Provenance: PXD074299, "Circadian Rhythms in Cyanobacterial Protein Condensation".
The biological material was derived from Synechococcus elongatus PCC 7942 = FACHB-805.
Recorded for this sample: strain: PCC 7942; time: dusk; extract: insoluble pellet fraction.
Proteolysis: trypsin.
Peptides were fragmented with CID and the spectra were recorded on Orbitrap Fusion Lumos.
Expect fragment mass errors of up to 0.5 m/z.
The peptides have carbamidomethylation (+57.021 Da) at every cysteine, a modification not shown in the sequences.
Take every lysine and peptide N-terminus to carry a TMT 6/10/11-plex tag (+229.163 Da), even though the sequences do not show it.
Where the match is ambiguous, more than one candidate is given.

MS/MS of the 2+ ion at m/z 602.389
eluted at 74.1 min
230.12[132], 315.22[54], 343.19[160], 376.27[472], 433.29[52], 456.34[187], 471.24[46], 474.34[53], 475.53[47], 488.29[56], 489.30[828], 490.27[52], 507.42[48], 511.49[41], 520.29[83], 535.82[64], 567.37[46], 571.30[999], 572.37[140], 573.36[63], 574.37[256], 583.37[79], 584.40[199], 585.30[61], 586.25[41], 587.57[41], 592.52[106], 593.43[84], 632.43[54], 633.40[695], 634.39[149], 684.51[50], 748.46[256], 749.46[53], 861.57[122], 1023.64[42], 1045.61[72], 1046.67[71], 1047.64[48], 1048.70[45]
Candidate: LIN(deam)LSGK
Probability: 99%
Modified residues: deamidation on N3 | Calculated monoisotopic mass: 1202.7640 Da | Share of listed intensity explained: 56% | Bond coverage: 6 of 6 | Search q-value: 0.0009 | Neutral mass: 1202.763 Da | Order not fixed by the main ion series: none
Marked peaks: y(1) = 376.27 | y(2) = 433.29 | y(3) = 520.29 | y(4) = 633.40 | y(5) = 748.46 | y(6) = 861.57 | b(1) = 343.19 | b(2) = 456.34 | b(3) = 571.30 | b(4) = 684.51 | a(1) = 315.22 | b(3) 13C = 572.37 | y(4) 13C = 634.39 | y(5) 13C = 749.46